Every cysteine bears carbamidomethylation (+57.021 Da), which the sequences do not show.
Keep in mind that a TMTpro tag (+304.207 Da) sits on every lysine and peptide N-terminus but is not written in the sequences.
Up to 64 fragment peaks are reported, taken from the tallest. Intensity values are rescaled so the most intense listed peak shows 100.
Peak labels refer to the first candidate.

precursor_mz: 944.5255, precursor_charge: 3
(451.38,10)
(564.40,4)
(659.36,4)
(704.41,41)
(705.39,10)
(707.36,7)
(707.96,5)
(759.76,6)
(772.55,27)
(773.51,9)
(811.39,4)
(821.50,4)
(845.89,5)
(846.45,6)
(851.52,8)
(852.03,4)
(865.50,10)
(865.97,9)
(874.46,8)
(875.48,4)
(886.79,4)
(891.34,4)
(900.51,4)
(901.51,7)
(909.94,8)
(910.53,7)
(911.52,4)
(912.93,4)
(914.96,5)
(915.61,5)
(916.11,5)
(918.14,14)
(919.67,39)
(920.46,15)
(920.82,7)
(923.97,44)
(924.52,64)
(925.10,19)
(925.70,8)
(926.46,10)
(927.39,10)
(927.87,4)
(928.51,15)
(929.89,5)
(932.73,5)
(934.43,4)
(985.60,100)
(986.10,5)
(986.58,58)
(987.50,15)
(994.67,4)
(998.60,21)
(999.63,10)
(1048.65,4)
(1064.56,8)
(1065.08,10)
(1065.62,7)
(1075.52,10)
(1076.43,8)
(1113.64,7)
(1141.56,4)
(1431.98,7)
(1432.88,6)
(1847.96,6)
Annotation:
ion	m/z
y6	704.41
y9 +PAL	985.60
y11 +GV	1141.56
y17 2+	851.52
b3 +QLL	659.36
b4 +L	772.55
b5 +F	919.67
b10	1431.98
b14 2+	874.46
b15 2+ +V	923.97
b18 2+ +PAL	1065.08
b6-H2O	998.60
b14-H2O 2+	865.50
y6 isotope	705.39
b4 isotope	773.51
b6-H2O isotope	999.63
b10 isotope	1432.88
Proposed peptides:
1) QLLLFPNSTIGDSGVPALPSLTMR: 90%
Share of listed intensity explained: 45%
From protein: RAF proto-oncogene serine/threonine-protein kinase (RAF1, P04049)
Position in protein: 192-215
Species: Homo sapiens
Neutral mass: 2830.555 Da
Stretches of unproven order: Q1-L3, P6-N7, S8-I10, G11-S13, P16-L18, P19-R24

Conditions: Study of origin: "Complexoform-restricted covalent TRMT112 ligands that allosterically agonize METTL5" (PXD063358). Organism of origin: Homo sapiens. Conditions of this sample: strain: Ramos; material: cells; extract: streptavidin enrichment of probe-labelled proteins (protein-directed ABPP); method: TMT multiplex, MS3, Orbitrap; multiplexed conditions: DMSO or competitors FWG-1A, FWG-1B, FWG-2A, FWG-2B (50 µM, 3 h) followed by alkyne probes FWG-3A, FWG-3B, FWG-4A, FWG-4B (10 µM, 1 h); fraction: 01. Proteolysis: trypsin. For these spectra the fragmentation method was CID. Fragment tolerance: 0.5 m/z.